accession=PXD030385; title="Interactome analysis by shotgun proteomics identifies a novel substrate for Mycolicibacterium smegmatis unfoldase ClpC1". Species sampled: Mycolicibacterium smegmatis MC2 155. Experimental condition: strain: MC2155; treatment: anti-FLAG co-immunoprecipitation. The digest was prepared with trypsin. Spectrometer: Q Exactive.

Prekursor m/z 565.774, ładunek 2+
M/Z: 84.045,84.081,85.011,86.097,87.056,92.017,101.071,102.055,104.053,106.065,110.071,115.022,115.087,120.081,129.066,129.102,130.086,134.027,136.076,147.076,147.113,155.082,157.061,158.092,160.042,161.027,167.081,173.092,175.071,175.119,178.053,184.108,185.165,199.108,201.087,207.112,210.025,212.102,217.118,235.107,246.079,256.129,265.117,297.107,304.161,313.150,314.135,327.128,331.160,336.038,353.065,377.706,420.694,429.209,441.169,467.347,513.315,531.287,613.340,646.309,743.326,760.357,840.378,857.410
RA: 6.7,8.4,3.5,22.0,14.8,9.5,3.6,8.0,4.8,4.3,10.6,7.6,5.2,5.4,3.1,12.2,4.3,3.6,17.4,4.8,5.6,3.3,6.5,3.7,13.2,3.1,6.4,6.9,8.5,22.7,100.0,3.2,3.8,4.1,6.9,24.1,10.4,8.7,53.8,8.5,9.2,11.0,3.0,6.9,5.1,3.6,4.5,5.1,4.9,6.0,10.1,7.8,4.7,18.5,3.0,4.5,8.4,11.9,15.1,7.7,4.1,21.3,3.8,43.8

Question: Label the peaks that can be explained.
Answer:
* 84.045 = imm(E-H2O)
* 86.097 = imm(L/I)
* 87.056 = imm(N)
* 102.055 = imm(E)
* 147.076 = a(2)
* 157.061 = b(2)-H2O
* 158.092 = y(1)-NH3
* 175.071 = b(2)
* 175.119 = y(1)
* 256.129 = b(3)-H2O
* 304.161 = y(2)
* 327.128 = PND internal
* 420.694 = y(7)-NH3^2
* 429.209 = y(7)^2
* 441.169 = PNDN internal
* 531.287 = y(4)
* 646.309 = y(5)
* 743.326 = y(6)-NH3
* 760.357 = y(6)
* 840.378 = y(7)-NH3
* 857.410 = y(7)

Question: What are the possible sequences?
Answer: SSVPNDNIER
Confidence: 99%

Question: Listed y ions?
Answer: y1, y2, y4, y5, y6 and y7.